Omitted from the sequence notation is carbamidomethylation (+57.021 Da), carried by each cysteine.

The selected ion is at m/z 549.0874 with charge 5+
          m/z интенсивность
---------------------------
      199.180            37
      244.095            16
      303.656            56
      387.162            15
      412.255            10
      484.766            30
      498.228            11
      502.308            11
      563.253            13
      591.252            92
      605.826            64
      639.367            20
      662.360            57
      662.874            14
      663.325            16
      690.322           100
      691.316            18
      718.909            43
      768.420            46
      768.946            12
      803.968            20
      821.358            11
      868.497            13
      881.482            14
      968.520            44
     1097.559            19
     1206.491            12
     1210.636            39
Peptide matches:
  DRN[Deamidated]GFVMGEGAAVLILESLEHAQKR - fairly high
Modifications: deamidation on N3
Share of listed intensity explained: 75%
Protein: 3-oxoacyl-[acyl-carrier-protein] synthase 2 (fabF, A0AAX1K2D4)
Residues: 225-249
Organism: Streptococcus mutans
Precursor neutral mass: 2740.401 Da
Fragment assignments:
| m/z | ion |
|---|---|
| 502.308 | y4 |
| 639.367 | y5 |
| 768.420 | y6 |
| 881.482 | y7 |
| 968.520 | y8 |
| 484.766 | y8^2 |
| 1097.559 | y9 |
| 1210.636 | y10 |
| 605.826 | y10^2 |
| 662.360 | y11^2 |
| 718.909 | y12^2 |
| 803.968 | y14^2 |
| 387.162 | b3 |
| 591.252 | b5 |
| 690.322 | b6 |
| 821.358 | b7 |
| 563.253 | a5 |

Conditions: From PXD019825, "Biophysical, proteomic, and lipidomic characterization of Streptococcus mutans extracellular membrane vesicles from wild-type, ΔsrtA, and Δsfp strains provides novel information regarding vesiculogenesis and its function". Material from Streptococcus mutans serotype C was analysed. Recorded for this sample: material: cytoplasmic membrane; medium: Terleckyj defined medium; genotype: wild type. Protease for the digest: trypsin. The instrument used was Q Exactive HF.